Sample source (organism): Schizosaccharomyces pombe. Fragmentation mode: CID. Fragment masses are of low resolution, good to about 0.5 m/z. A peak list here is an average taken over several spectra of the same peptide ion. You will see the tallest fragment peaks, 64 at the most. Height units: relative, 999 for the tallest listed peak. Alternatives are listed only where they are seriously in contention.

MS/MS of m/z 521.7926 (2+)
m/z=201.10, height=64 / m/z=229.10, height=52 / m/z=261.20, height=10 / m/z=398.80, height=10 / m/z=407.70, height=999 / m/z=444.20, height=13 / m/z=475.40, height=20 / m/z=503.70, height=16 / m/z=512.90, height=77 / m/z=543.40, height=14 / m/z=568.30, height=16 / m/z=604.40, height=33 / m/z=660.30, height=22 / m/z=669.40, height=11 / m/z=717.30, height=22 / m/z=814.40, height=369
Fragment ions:
- y2 +NK, 261.20
- y4 +TL, 475.40
- y5 +E, 604.40
- y6 +I, 717.30
- y7 +P, 814.40
- y7++, 407.70
- b2 +DL, 229.10
- b5 +PIE, 568.30
- b6 +T, 669.40
- a2, 201.10
- p-H2O++, 512.90
Best candidate: DLPIETLNK - 0.99
Source protein: Fatty acid synthase subunit beta (fas1, Q9UUG0); Taxon: Schizosaccharomyces pombe; Order not fixed by the main ion series: D1-L2, N8-K9